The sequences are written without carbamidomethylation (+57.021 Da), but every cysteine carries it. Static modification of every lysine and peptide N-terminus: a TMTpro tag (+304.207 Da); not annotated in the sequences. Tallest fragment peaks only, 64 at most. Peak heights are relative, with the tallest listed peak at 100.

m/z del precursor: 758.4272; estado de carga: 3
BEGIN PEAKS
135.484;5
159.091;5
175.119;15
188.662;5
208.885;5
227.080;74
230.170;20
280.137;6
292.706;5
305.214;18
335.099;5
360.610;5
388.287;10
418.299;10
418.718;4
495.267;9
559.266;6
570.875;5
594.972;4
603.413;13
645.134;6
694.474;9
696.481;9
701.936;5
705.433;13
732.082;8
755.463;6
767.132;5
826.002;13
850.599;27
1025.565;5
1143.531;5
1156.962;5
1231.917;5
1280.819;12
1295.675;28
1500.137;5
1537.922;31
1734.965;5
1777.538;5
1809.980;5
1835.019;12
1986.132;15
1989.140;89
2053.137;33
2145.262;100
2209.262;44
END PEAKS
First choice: LKPGYLEQLPGM[Oxidation]M[Oxidation]R
Confidence: confident, 98%
Calculated monoisotopic mass: 2272.2569 Da; Precursor mass error: +1.3 ppm; Bonds covered: 7 of 13; Residues the ladder does not order: P3-L6, P10-M13
Fragment ions: 175.12 (y1), 418.30 (b1), 850.60 (b2), 1280.82 (b6), 705.43 (b7++), 1537.92 (b8), 826.00 (b9++), 559.27 (y5-CH4SO), 305.21 (whole tag)

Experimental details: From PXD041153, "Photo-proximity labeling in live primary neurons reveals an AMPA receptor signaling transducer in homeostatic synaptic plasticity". The sample was taken from Rattus norvegicus. Conditions of this sample: material: primary neurons. Proteins were digested with trypsin. Mass spectrometer: Orbitrap Exploris 480. Note that fragments of known charge are reported as if singly charged.